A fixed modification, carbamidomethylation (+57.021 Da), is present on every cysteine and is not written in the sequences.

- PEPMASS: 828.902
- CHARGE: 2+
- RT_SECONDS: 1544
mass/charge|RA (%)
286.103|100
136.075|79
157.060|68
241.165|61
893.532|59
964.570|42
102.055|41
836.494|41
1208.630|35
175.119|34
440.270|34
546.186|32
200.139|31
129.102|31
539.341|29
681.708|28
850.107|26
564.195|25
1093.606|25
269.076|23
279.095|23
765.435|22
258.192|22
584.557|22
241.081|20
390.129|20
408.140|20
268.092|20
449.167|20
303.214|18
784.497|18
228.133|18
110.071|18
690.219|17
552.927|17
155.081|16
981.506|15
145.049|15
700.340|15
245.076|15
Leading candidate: (+27.99)-QEYDEAGPSIVHRK
ID confidence: very likely
Modifications: formylation on the N-terminus
Elemental formula: C71H109N21O25
Calculated monoisotopic mass: 1655.7903 Da
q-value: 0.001
Order not fixed by the main ion series: G7-I10, R13-K14
Fragment matches: 303.214 -> y2, 440.270 -> y3, 539.341 -> y4, 893.532 -> y8, 964.570 -> y9, 1093.606 -> y10, 1208.630 -> y11, 157.060 -> b1, 286.103 -> b2, 449.167 -> b3, 564.195 -> b4, 129.102 -> y1-H2O, 268.092 -> b2-H2O, 269.076 -> b2-NH3, 546.186 -> b4-H2O, 155.081 -> int. GP, 245.076 -> int. DE, 279.095 -> int. YD, 390.129 -> int. EYD-H2O, 408.140 -> int. EYD, 102.055 -> immonium E, 110.071 -> immonium H, 136.075 -> immonium Y

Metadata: The sample was sourced from Mus musculus. Lysates immunoprecipitated with anti-NLRC5 or rabbit IgG on protein A/G magnetic beads, SDS-PAGE, digestion; nanoLC C18 60 min gradient on Easy nLC 1200, data-dependent acquisition on Q Exactive HF. The proteins had been digested by trypsin. Instrument: Q Exactive HF, HCD.